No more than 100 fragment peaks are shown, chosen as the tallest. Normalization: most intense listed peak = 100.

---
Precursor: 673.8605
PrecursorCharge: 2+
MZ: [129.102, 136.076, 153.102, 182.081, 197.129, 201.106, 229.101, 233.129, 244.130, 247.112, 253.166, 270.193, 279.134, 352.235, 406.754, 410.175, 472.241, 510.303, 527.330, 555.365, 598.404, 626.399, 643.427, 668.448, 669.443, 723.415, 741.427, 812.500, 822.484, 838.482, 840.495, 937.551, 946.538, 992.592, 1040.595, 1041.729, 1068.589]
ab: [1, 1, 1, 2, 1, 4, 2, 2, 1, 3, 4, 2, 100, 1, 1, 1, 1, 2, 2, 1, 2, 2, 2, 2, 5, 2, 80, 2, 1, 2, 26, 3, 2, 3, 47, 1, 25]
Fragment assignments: {"182.081": "y1 +Y", "279.134": "y2 +P", "410.175": "y3 +M", "270.193": "b2 +LR", "527.330": "b5 +VTG", "626.399": "b6 +V", "741.427": "b7 +D", "840.495": "b8 +V", "937.551": "b9 +P", "1068.589": "b10 +M", "253.166": "b2-NH3", "352.235": "b3-NH3", "510.303": "b5-NH3", "723.415": "b7-H2O", "822.484": "b8-H2O", "598.404": "a6", "812.500": "a8", "1040.595": "a10", "197.129": "int. VP", "201.106": "int. PM-CO", "229.101": "int. PM", "136.076": "immonium Y"}
Leading candidate: LRVTGVDVPMPY, probability 99%
Molecular formula: C61H99N15O17S
Theoretical neutral mass: 1345.7064 Da
Mass error: +0.0 ppm
Matched intensity: 92%
Taxon: Caenorhabditis elegans
Neutral mass: 1345.706 Da
Order not fixed by the main ion series: L1-R2, V3-G5

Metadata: Taxonomy: Caenorhabditis elegans. Recorded for this sample: strain: syp-4::ha(ie29); gfp::cosa-1(meIs8); genotype: HA-tagged SYP-4, GFP-tagged COSA-1; material: meiotic nuclei from germline; time: young adult (48 hours after L1); medium: peptone-enriched nematode growth medium with E. coli OP50; treatment: bait: anti-HA antibody (SYP-4::HA); extract: anti-HA immunoprecipitation, in-gel digestion. Peptides were generated by digestion with chymotrypsin.